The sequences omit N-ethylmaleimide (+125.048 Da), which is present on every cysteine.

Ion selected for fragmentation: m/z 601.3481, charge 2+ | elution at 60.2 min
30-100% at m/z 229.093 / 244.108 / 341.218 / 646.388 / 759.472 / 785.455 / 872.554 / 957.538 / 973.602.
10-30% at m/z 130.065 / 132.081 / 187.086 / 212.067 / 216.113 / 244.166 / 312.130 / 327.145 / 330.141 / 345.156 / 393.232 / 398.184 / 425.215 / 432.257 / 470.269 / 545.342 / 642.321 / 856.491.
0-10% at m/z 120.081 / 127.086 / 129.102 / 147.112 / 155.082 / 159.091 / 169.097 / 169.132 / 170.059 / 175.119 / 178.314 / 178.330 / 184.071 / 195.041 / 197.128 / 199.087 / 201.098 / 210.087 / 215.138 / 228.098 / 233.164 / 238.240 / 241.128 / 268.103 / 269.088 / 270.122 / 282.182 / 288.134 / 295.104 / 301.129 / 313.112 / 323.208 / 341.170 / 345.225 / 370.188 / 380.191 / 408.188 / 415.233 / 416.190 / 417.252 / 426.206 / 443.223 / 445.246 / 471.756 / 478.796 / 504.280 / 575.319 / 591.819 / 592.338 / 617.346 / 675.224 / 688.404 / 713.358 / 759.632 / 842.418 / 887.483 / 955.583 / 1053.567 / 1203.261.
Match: NNTILTLSAVR
Confidence in the match: 99%
Competing matches: none close
Formula: C51H92N16O17
Calculated monoisotopic mass: 1200.6826 Da
Precursor mass error: -0.8 ppm
Explained intensity: 37%
Neutral mass: 1200.682 Da
Stretches of unproven order: A9-V10
Matched peaks:
175.119: y_1
345.225: y_3
432.257: y_4
545.342: y_5
646.388: y_6
759.472: y_7
872.554: y_8
973.602: y_9
229.093: b_2
330.141: b_3
443.223: b_4
415.233: y_4-NH3
955.583: y_9-H2O
478.796: y_9-NH3++
212.067: b_2-NH3
312.130: b_3-H2O
313.112: b_3-NH3
425.215: b_4-H2O
201.098: a_2
592.338: parent-H2O++

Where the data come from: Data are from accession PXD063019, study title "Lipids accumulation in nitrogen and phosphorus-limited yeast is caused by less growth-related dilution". The study covers Yarrowia lipolytica and Rhodotorula toruloides. Conditions of this sample: strain: IFO0880; material: cells; method: label-free data-dependent acquisition, Orbitrap Fusion Lumos. Proteolysis was carried out with trypsin. The spectra were recorded with HCD fragmentation.